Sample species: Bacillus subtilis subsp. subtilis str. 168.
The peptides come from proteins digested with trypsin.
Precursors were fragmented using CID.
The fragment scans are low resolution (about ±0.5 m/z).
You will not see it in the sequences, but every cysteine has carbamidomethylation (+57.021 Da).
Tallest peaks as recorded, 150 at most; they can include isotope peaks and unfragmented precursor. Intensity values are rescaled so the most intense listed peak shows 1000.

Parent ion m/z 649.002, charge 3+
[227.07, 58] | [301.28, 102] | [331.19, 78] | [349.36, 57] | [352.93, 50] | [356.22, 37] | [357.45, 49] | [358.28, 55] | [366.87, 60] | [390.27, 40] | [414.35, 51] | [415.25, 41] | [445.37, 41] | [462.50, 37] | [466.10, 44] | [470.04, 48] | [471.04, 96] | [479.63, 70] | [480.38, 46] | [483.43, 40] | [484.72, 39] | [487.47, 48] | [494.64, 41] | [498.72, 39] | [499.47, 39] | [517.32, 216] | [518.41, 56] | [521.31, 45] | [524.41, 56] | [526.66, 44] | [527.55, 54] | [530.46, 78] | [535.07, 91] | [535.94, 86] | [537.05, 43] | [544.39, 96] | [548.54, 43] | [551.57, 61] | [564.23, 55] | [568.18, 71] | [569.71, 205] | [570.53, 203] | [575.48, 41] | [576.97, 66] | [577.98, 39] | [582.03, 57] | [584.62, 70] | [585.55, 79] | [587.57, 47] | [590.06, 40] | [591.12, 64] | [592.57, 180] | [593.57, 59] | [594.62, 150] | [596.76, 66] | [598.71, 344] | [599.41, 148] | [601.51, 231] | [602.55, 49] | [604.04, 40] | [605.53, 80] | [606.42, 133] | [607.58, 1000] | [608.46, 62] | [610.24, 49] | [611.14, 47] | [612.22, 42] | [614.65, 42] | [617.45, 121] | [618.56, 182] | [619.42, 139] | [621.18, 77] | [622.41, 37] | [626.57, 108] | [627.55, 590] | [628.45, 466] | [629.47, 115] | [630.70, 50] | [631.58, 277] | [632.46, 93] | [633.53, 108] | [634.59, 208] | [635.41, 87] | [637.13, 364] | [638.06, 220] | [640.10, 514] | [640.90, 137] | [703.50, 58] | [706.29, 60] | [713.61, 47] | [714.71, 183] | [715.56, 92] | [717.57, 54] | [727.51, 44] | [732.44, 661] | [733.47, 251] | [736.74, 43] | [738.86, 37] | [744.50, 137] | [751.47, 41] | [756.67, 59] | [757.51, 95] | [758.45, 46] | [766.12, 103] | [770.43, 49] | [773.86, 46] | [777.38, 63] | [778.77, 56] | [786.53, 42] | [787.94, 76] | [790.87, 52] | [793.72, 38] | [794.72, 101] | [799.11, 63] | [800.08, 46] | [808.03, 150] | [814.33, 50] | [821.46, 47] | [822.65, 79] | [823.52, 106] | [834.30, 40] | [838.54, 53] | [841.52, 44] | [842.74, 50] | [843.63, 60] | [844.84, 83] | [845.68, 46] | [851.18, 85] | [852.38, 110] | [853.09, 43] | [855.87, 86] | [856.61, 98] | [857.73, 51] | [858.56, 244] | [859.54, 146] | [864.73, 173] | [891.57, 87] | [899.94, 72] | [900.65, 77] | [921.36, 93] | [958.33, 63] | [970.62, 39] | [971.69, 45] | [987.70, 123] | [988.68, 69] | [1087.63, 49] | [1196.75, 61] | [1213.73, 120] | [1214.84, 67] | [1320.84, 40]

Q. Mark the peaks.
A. y3 at 331.19 | y4 at 517.32 | y4 13C at 518.41 | b9++ at 544.39 | b10-H2O++ at 592.57 | b10++ at 601.51 | y10++ at 607.58 | y5-H2O or b5-H2O at 627.55 | b6 at 732.44 | b6 13C at 733.47 | y6 at 744.50 | b13++ at 808.03 | y7 at 858.56 | b14++ at 864.73 | y8 at 987.70 | y8 13C at 988.68 | b9 at 1087.63 | y10 at 1213.73 | y10 13C at 1214.84

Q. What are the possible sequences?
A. LNRNFSPEENVQWLAK, probability 0.99

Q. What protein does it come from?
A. dTTP/UTP pyrophosphatase (maf, Q02169), residues 36 to 51.

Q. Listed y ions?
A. y3, y4, y6, y7, y8 and y10.

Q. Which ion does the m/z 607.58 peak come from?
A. That's y10++ at m/z 607.58, in other words the last 10 residues (PEENVQWLAK), charge 2+.

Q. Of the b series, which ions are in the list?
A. b6, b9, b10, b13 and b14.